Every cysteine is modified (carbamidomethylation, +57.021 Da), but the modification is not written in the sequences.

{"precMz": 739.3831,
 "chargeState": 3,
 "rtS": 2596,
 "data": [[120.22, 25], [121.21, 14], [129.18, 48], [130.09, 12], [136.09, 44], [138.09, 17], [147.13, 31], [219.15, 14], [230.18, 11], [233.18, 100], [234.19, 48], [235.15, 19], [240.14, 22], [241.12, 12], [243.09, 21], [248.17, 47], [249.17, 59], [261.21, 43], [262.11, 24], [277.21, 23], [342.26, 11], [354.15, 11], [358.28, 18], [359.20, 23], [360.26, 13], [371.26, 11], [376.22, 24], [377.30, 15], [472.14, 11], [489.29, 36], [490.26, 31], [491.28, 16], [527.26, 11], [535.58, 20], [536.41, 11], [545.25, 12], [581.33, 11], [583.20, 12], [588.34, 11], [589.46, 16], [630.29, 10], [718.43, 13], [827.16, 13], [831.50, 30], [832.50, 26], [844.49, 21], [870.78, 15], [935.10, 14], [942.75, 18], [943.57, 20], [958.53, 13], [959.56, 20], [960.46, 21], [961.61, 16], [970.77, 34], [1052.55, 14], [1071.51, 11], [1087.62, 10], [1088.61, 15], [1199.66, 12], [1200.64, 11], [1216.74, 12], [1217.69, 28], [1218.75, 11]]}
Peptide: IYAESFKGPEHLAEVQQAAK
Estimated probability: 90%
Modified residues: none
Molecular formula: C100H154N26O31
Monoisotopic mass: 2215.1273 Da
Precursor mass error: +0.1 ppm
Bonds covered: 8 of 19
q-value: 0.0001
Source protein: Phosphoglucomutase, alpha-D-glucose phosphate-specific (pgm, A0QUA6)
Position in protein: 517-536
Taxon: Mycolicibacterium smegmatis
Neutral mass: 2215.127 Da
Peak assignments:
147.13: y1
545.25: y5
844.49: y8
827.16: y15 2+
870.78: y16 2+
935.10: y17 2+
970.77: y18 2+
277.21: b2
630.29: b11 2+
129.18: y1-H2O
527.26: y5-H2O
249.17: a2
120.22: imm F
136.09: imm Y

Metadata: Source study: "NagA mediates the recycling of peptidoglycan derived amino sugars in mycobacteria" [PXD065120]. Biological source: Mycolicibacterium smegmatis. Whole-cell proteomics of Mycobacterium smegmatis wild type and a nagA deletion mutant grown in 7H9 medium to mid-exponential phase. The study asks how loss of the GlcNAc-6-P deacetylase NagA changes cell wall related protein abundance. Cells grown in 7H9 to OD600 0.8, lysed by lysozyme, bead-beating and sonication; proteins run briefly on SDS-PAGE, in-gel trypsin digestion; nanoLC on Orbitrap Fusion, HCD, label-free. Proteolysis: trypsin. The measurements were made on Orbitrap Fusion. Fragment m/z values are accurate only to about 0.5.